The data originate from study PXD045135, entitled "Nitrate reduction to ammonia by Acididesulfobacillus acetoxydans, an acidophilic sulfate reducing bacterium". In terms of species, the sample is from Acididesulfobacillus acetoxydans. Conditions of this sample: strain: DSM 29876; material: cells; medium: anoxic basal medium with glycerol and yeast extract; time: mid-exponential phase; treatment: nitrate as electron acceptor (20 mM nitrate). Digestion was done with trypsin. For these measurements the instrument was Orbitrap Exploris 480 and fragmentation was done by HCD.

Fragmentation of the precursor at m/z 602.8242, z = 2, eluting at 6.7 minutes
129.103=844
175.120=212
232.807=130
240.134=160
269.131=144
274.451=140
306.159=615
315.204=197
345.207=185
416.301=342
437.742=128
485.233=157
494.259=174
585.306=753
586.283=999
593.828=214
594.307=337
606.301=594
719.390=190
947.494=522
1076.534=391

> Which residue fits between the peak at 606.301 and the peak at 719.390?
Measured gap 113.089 versus residue mass 113.084: a match to leucine or isoleucine (L/I).

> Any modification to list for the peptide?
None.

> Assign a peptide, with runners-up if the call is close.
KEEVIGKDMR
Certainty: near certain, 99%

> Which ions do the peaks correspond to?
175.120: y1
240.134: b2-H2O
306.159: y2
594.307: precursor-NH3++
606.301: y5
719.390: y6
947.494: y8
1076.534: y9

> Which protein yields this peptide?
HTH-type transcriptional regulatory protein TyrR (DEACI_1464, A0A8S0WX87), residues 70 to 79.

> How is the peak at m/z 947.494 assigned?
The identity of the m/z 947.494 peak is y8: the last 8 residues (EVIGKDMR), charge 1+.

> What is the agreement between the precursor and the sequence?
Computed m/z 602.8214, giving +4.7 ppm error.